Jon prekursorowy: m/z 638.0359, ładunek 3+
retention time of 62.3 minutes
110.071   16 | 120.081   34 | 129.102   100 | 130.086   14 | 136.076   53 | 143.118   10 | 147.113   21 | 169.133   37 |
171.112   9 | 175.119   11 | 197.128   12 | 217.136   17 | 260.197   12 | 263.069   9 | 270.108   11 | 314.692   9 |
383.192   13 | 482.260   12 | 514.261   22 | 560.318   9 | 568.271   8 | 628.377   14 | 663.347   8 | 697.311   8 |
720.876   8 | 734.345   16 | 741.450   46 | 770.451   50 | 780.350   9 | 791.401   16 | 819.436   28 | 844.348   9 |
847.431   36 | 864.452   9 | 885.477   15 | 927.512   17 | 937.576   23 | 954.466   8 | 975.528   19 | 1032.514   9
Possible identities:
- RIEDYGLKPVPGDLVLK	99%
PTMs: none; Chemical formula: C88H146N22O25; Theoretical neutral mass: 1911.0829 Da; Precursor mass error: +1.5 ppm; Intensity explained: 55%; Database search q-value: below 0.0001; Protein's organism: Homo sapiens; Order taken from the database: R1-D4, Y5-G6, P9-V10, P11-D13, L14-V15
Ion assignments:
y(1)-H2O	129.10
Imm-Y	136.08
y(7)	741.45
b(7)	847.43
a(7)	819.44
y(9)	937.58
b(4)	514.26
y(1)	147.11
b(8)	975.53
b(6)	734.35
y(1)-NH3	130.09
int PGDL	383.19
int PGDLV	482.26
y(2)	260.20
int PGD	270.11
b(13)^2+	720.88

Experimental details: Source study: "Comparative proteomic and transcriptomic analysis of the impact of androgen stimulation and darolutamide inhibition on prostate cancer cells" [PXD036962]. Sampled organism(s): Homo sapiens. Sample conditions: strain: VCaP; material: prostate cancer cell line. Peptides were produced with trypsin as the protease. The peptide ions were fragmented by HCD; the mass spectrometer was Q Exactive Plus.